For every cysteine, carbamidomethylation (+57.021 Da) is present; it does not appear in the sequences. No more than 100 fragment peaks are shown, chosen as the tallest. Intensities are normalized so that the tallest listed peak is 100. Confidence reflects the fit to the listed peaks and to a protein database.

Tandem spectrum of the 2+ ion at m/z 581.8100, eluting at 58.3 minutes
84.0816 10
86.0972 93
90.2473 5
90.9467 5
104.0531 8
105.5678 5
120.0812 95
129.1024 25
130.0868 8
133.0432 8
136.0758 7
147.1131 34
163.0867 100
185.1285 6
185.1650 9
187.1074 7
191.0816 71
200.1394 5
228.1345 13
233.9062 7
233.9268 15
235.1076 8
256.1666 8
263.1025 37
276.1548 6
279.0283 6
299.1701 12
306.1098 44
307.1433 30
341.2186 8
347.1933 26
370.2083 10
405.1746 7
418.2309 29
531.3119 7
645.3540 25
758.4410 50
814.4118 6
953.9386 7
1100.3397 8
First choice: (+43.01)-FDVINLAAEK, 99%
Modifications: carbamylation on the N-terminus
Calculated mass: 1161.6030 Da
Share of listed intensity explained: 79%
Order taken from the database: none
Fragment annotation: imm K-NH3 = 84.0816; imm L/I = 86.0972; imm F = 120.0812; y(1)-H2O = 129.1024; y(1)-NH3 = 130.0868; y(1) = 147.1131; a(1) = 163.0867; int(LA) = 185.1285; b(1) = 191.0816; int(IN-CO) = 200.1394; int(IN) = 228.1345; int(LAA) = 256.1666; y(2) = 276.1548; int(NLA) = 299.1701; b(2) = 306.1098; int(INL) = 341.2186; y(3) = 347.1933; int(NLAA) = 370.2083; b(3) = 405.1746; y(4) = 418.2309; y(5) = 531.3119; y(6) = 645.3540; y(7) = 758.4410

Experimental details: The sample was sourced from Homo sapiens. Experimental condition: material: lung tissue; clinical group: adjacent non-tumor lung; method: label-free LC-MS/MS, Q Exactive, basic reversed-phase fractionation; fraction: bRPLC fraction 06. Digestion: trypsin. Fragmentation was done with HCD.